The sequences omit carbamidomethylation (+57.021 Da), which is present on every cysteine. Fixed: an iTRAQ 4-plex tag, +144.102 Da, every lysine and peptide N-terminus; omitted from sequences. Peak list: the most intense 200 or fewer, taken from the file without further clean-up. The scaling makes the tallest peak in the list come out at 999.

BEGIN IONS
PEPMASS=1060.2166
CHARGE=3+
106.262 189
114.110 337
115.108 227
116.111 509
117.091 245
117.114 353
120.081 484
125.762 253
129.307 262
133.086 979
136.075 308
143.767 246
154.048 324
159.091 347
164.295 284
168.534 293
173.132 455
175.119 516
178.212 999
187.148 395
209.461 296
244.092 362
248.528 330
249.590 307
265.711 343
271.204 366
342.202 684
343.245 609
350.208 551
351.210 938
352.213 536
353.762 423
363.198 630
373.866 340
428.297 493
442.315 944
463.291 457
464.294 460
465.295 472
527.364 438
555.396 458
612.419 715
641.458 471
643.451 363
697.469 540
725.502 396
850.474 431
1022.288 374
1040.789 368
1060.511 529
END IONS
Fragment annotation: [(175.119, "y1"), (363.198, "y3"), (850.474, "y7"), (343.245, "b2"), (442.315, "b3"), (555.396, "b4"), (612.419, "b5"), (725.502, "b6"), (244.092, "GAD internal"), (120.081, "immonium F"), (114.110, "reporter ion"), (115.108, "reporter ion"), (116.111, "reporter ion"), (117.114, "reporter ion")]
First choice: VVVIGIGNSGADVANEISCVTEQVFLSTR (90%)
Molecular formula: C134[13C]3H228N37[15N]O46S | Protein: Flavin-containing monooxygenase (Gm4846, B2RWH8) | Neutral mass: 3177.628 Da | Order not fixed by the main ion series: V1-V2, G7-E22, Q23-L26, S27-T28

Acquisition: Sample origin: Mus musculus. Enzyme: trypsin. Instrument: Q Exactive.